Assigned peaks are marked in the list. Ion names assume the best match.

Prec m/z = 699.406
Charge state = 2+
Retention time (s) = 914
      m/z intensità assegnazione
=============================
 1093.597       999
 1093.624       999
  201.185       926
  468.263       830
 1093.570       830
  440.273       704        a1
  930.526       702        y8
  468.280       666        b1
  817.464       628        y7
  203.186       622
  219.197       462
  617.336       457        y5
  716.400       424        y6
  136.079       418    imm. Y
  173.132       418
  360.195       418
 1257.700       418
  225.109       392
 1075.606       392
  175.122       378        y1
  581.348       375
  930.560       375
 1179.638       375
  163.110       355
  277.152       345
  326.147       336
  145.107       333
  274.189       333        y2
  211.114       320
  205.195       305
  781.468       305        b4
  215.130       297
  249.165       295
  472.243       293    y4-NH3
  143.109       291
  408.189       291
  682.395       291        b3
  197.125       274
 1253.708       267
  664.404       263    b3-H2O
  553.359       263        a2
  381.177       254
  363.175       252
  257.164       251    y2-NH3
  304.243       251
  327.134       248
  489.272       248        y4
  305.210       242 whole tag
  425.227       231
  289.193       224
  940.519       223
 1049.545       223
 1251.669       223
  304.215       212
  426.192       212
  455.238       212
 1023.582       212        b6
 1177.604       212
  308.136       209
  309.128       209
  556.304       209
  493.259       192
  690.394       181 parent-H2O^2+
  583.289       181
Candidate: (+304.21)-YLTVQNTVR - 99%
Chemical formula: C55[13C]7H104N17[15N]O18 | Theoretical neutral mass: 1396.7981 Da | Matched intensity: 31% | Bond coverage: 8 of 8 | Precursor neutral mass: 1396.797 Da

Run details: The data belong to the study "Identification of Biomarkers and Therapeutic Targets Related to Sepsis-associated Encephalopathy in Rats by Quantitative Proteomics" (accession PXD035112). The sample was sourced from Rattus norvegicus. The study looks for brain proteins altered in sepsis-associated encephalopathy in a rat model. Rats got cecal ligation and puncture (CLP) or sham surgery, whole brains were taken 24 h later, and pooled brain lysates from both groups were compared by isobaric-labelled quantitative proteomics. Conditions of this sample: strain: Sprague-Dawley; material: whole brain tissue; time: 24 h after surgery; mixed groups: cecal ligation and puncture sepsis and sham surgery. Enzymatic digestion was performed using trypsin. The spectra were recorded on TripleTOF 5600.